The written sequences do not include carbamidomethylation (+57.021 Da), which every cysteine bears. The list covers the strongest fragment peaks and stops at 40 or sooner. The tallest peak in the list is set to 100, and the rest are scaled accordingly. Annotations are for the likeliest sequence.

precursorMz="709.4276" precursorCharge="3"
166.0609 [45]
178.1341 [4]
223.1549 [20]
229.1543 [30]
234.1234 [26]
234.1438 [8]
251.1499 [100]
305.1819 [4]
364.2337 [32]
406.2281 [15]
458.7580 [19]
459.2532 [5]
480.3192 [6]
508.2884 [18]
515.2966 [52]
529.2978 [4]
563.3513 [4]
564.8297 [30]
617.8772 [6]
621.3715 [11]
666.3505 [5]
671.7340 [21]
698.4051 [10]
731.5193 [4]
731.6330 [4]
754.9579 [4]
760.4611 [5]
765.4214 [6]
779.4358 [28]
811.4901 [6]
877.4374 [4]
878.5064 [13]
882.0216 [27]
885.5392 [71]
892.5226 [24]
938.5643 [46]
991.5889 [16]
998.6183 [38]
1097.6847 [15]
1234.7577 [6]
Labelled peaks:
- a2+, 223.1549
- y2+, 234.1438
- b2+, 251.1499
- y3+, 305.1819
- b3+, 364.2337
- y4+, 406.2281
- internal PGLLV, 480.3192
- b5+, 508.2884
- b10++, 515.2966
- b11++, 564.8297
- y12++, 617.8772
- b12++, 621.3715
- y20+++, 671.7340
- b14++, 698.4051
- b15++, 754.9579
- y15++, 760.4611
- b8+, 779.4358
- b16++, 811.4901
- y18++, 882.0216
- y9+, 885.5392
- b9+, 892.5226
- y19++, 938.5643
- y10+, 998.6183
- y11+, 1097.6847
- y12+, 1234.7577
Hits:
* IHLGSVTALHVLPGLLVTASK | very high, 99%
Modified residues: none
Chemical formula: C98H168N26O26
Calculated monoisotopic mass: 2125.2623 Da
Protein: Telomerase protein component 1 (Tep1, P97499)
Species: Mus musculus
Measured neutral mass: 2125.261 Da
Order not fixed by the main ion series: G4-S5, T7-A8, P13-G14, S20-K21

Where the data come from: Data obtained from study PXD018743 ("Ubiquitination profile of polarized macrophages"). Source organism: Mus musculus. Sample details: material: macrophages; treatment: vehicle (PBS); extract: K-ε-GG ubiquitin remnant peptide enrichment. The digestion used trypsin. The spectra come from Q Exactive, and fragmentation was by HCD.